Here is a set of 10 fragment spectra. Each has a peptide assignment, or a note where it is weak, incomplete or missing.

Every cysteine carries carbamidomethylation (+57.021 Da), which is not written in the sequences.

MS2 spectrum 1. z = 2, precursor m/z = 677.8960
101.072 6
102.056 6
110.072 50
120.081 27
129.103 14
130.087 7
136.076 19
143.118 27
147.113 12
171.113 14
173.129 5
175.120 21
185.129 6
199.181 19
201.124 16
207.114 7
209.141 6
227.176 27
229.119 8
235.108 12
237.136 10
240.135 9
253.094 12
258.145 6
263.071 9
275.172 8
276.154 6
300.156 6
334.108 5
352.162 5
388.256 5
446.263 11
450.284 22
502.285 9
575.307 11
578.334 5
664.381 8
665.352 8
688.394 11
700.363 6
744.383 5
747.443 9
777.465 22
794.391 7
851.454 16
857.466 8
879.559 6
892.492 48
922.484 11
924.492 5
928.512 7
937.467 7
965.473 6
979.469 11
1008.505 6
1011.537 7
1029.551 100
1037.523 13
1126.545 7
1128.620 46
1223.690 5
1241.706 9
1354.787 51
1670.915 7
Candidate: LLVHDLVDKFR [0.99]
Annotation: 175.12: y1, 450.28: y3, 664.38: y5, 777.47: y6, 892.49: y7, 1029.55: y8, 1128.62: y9, 1241.71: y10, 227.18: b2, 578.33: b5, 1011.54: y8-H2O, 1223.69: y10-H2O, 199.18: a2, 1354.79: p, 201.12: internal DL-CO, 209.14: internal VH-CO, 229.12: internal DL, 237.14: internal VH, 253.09: internal HD, 352.16: internal VHD, 110.07: imm H, 120.08: imm F

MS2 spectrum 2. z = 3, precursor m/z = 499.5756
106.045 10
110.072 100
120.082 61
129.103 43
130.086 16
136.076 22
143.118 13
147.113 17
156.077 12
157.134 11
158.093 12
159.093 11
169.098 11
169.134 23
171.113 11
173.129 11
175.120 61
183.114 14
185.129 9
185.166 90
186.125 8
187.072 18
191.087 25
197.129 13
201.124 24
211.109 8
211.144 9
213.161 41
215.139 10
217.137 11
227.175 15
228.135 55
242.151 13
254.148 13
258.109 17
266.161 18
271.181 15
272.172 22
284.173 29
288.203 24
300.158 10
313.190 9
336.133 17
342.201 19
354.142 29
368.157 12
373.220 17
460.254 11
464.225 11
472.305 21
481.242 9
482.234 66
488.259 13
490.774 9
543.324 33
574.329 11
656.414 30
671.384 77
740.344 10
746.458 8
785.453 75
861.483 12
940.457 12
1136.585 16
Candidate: GQNFGQVEDAYIR [0.60]
Annotation: 175.12: y1, 288.20: y2, 271.18: y2-NH3, 158.09: a2, 120.08: imm F, 136.08: imm Y

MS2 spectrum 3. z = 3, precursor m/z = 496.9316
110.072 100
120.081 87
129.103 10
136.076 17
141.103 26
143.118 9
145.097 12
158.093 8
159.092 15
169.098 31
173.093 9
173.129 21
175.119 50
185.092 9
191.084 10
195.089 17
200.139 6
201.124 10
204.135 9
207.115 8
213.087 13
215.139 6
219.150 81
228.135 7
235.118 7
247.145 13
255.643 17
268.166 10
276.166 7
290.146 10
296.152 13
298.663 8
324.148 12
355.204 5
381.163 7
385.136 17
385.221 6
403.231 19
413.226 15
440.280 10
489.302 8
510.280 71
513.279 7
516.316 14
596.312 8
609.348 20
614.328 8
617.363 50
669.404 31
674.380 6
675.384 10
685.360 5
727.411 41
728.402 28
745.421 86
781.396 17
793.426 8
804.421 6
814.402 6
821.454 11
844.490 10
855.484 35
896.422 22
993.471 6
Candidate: RLDQTAEWTALGK [0.90]
Annotation: 204.14: y2, 489.30: y5, 675.38: y6, 804.42: y7, 385.22: b3, 513.28: b4, 614.33: b5, 685.36: b6, 814.40: b7, 129.10: y1-H2O, 596.31: b5-H2O, 298.66: b5-H2O++, 159.09: imm W

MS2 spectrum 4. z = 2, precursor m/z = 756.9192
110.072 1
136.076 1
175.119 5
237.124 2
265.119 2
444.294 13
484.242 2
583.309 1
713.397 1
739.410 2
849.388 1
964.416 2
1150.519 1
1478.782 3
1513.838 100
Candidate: AVRPGDVYAALPGAR [0.60]
Annotation: 175.12: y1, 136.08: imm Y

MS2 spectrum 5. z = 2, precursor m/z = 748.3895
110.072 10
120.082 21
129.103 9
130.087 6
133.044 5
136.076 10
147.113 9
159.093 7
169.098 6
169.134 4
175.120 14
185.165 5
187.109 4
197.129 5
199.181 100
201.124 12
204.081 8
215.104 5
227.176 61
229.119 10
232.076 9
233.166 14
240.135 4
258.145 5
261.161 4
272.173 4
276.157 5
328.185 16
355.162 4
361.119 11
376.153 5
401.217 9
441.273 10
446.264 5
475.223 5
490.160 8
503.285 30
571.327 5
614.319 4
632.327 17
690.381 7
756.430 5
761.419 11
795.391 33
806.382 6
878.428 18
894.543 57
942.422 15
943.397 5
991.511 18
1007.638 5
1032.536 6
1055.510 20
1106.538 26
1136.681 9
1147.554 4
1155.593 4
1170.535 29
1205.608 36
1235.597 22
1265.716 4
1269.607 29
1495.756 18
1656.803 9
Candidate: LIVDLM(ox)YEGGLEK [0.99]
Annotation: 147.11: y1, 276.16: y2, 446.26: y4, 503.29: y5, 632.33: y6, 795.39: y7, 942.42: y8, 1055.51: y9, 1170.54: y10, 1269.61: y11, 227.18: b2, 441.27: b4, 129.10: y1-H2O, 130.09: y1-NH3, 258.15: y2-H2O, 614.32: y6-H2O, 878.43: y8-CH4SO, 991.51: y9-CH4SO, 1106.54: y10-CH4SO, 1205.61: y11-CH4SO, 199.18: a2, 187.11: internal VD-CO, 201.12: internal DL-CO, 215.10: internal VD, 229.12: internal DL, 328.19: internal IVD, 376.15: internal DLM(ox), 475.22: internal VDLM(ox), 136.08: imm Y

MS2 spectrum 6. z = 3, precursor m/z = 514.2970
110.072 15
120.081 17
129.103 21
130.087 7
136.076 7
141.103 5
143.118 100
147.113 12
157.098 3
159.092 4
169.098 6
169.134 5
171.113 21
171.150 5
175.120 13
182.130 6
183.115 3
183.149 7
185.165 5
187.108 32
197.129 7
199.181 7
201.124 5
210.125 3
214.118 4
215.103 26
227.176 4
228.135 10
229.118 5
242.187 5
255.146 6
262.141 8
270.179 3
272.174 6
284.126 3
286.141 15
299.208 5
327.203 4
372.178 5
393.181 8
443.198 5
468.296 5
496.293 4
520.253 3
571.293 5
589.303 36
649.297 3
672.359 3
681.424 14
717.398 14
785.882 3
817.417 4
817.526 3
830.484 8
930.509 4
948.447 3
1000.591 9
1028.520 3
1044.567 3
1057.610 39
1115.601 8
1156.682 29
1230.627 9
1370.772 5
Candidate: GIDVVGGLLKPVMDK [0.99]
Annotation: 147.11: y1, 262.14: y2, 393.18: y3, 589.30: y5, 717.40: y6, 830.48: y7, 1000.59: y9, 1057.61: y10, 1156.68: y11, 1370.77: y13, 171.11: b2, 286.14: b3, 129.10: y1-H2O, 130.09: y1-NH3, 571.29: y5-H2O, 143.12: a2, 157.10: internal VG, 169.13: internal PV-CO, 187.11: internal DV-CO, 197.13: internal PV, 199.18: internal LL-CO, 201.12: internal ID-CO, 214.12: internal VGG, 215.10: internal DV, 227.18: internal LL, 228.14: internal GGL, 229.12: internal ID, 242.19: internal LK, 327.20: internal VGGL, 443.20: internal PVMD

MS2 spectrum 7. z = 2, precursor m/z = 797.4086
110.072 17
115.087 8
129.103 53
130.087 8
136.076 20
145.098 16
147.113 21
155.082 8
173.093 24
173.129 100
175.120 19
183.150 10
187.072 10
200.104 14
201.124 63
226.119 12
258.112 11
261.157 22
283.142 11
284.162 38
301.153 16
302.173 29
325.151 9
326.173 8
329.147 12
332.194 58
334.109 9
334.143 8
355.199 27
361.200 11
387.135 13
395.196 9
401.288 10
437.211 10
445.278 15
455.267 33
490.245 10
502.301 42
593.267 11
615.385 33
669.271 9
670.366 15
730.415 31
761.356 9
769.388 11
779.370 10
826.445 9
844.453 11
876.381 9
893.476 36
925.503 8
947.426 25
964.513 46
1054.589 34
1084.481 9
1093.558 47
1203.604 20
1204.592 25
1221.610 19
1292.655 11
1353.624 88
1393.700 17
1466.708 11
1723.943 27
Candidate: SITAQEAYDLGIANK [0.99]
Annotation: 147.11: y1, 261.16: y2, 332.19: y3, 445.28: y4, 502.30: y5, 615.39: y6, 730.42: y7, 893.48: y8, 964.51: y9, 1093.56: y10, 1221.61: y11, 1292.66: y12, 1393.70: y13, 201.12: b2, 302.17: b3, 129.10: y1-H2O, 130.09: y1-NH3, 1203.60: y11-H2O, 1204.59: y11-NH3, 284.16: b3-H2O, 355.20: b4-H2O, 173.13: a2, 145.10: internal TA-CO, 155.08: internal TA-H2O, 173.09: internal TA, 200.10: internal AQ, 283.14: internal TAQ-H2O, 301.15: internal TAQ, 329.15: internal AQE, 136.08: imm Y

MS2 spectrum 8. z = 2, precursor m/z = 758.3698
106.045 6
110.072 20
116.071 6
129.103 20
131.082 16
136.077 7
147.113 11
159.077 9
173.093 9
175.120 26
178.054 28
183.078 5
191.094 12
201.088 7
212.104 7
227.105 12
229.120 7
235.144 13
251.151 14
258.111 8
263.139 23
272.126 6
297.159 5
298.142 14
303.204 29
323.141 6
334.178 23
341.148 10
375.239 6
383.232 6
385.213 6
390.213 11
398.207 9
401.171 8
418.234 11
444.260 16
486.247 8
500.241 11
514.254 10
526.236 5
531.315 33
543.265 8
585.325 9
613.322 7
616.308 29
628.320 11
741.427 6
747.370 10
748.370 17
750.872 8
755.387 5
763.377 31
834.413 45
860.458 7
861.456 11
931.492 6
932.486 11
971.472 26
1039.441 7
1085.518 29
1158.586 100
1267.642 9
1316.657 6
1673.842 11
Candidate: EAGTPEALSTDTPAR [0.90]
Annotation: 175.12: y1, 444.26: y4, 747.37: y7, 860.46: y8, 931.49: y9, 201.09: b2, 258.11: b3, 183.08: b2-H2O, 341.15: b4-H2O, 173.09: a2

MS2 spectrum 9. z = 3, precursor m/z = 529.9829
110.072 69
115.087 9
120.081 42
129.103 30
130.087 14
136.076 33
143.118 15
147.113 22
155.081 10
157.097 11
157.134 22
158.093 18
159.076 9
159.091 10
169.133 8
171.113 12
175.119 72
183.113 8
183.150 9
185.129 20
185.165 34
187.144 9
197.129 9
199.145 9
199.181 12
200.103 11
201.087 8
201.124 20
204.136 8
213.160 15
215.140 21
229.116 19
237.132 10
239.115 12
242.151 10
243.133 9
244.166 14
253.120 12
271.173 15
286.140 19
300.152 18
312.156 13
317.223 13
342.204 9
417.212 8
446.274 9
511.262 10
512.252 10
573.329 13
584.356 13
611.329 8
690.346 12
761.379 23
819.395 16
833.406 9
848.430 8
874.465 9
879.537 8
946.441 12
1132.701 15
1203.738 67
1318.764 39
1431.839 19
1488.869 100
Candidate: VGLDAPRPLLAVNPR [0.98]
Annotation: 175.12: y1, 879.54: y8, 1132.70: y10, 1203.74: y11, 1318.76: y12, 1431.84: y13, 1488.87: y14, 157.10: b2, 158.09: y1-NH3, 129.10: a2, 286.14: internal GLD

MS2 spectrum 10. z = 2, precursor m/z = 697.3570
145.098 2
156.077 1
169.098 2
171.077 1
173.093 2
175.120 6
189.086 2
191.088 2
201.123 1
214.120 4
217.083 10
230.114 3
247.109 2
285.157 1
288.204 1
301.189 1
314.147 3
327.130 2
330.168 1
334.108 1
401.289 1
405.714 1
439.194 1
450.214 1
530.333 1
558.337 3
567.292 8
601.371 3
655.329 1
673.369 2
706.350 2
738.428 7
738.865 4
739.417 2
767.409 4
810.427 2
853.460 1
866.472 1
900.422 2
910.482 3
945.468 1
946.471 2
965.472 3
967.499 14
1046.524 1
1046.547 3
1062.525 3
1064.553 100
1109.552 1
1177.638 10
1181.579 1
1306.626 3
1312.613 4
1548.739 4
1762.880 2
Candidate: TDLPGGDHAEILR [0.99]
Annotation: 175.12: y1, 288.20: y2, 401.29: y3, 530.33: y4, 601.37: y5, 738.43: y6, 853.46: y7, 910.48: y8, 967.50: y9, 1064.55: y10, 1177.64: y11, 217.08: b2, 330.17: b3, 1046.55: y10-H2O, 189.09: a2, 327.13: internal PGGD

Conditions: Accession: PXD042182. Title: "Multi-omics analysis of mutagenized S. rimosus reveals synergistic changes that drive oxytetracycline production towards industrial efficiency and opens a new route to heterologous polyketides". This sample is of Streptomyces rimosus subsp. rimosus origin. Protease used: trypsin. MS/MS acquired on Q Exactive HF. Processing: isotope clusters collapsed and converted to charge 1; other peaks left as measured.